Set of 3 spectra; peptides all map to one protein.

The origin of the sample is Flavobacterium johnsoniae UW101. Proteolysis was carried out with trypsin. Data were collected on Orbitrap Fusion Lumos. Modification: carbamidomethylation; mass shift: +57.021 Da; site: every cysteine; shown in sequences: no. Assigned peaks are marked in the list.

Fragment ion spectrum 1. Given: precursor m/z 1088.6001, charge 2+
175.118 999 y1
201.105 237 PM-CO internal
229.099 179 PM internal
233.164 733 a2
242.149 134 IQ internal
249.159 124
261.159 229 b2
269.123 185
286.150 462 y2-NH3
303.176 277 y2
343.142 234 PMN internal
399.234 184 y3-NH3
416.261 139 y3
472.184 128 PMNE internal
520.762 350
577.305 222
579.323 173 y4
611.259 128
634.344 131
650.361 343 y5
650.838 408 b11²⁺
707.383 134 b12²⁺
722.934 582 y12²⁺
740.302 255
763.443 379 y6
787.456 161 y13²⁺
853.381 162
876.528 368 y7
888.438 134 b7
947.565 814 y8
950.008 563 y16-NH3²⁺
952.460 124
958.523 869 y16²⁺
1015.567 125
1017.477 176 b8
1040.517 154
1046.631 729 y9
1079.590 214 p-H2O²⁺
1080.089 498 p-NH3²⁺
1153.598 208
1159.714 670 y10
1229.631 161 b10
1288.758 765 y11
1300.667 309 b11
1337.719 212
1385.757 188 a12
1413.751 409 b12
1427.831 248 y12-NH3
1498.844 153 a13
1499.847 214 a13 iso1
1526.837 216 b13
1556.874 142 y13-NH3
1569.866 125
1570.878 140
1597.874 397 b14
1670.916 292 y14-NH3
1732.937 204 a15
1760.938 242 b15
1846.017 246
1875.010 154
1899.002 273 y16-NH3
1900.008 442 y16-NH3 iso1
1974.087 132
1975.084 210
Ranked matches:
#1 FIPMNEREIVALIAYIQR: confident, 99%

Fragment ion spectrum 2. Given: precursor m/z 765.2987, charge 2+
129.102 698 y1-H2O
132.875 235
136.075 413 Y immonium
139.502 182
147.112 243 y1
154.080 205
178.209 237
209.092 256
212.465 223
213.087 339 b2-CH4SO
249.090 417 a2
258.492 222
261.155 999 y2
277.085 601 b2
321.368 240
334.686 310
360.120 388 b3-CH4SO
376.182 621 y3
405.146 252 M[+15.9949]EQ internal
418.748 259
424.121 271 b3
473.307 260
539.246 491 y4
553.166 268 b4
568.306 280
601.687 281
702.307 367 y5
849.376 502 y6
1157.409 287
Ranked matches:
#1 M[+15.9949]EM[+15.9949]EQFYYDNK: confident, 99%

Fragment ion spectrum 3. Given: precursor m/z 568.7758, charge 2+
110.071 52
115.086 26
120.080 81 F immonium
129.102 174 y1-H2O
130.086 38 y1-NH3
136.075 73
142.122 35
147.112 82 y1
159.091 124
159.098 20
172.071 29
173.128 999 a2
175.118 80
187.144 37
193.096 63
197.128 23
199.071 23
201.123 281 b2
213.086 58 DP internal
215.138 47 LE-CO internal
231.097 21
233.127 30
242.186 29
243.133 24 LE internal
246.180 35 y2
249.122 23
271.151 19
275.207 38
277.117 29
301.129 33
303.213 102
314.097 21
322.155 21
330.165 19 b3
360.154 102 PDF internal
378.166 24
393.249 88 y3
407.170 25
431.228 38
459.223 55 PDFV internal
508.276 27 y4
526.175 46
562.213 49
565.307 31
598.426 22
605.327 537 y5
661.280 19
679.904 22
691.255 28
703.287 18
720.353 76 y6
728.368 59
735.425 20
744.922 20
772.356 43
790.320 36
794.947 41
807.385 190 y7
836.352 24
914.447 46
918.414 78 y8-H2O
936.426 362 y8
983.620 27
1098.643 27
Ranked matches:
#1 SLESDPDFVK: confident, 99%
Probable second peptide in the scan: GYWYFDKR, charge 2, m/z 567.77; its peaks: y1 175.118, y2 303.213, b3 407.170, y4 565.307, y5 728.368, y6 914.447

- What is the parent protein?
  cytochrome-c oxidase (Fjoh_2537, A5FGW0).

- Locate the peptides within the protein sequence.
  MEMEQFYYDNK (1-11), SLESDPDFVK (674-683), FIPMNEREIVALIAYIQR (699-716).

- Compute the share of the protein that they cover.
  Coverage by residue: 39 of 727 (5%).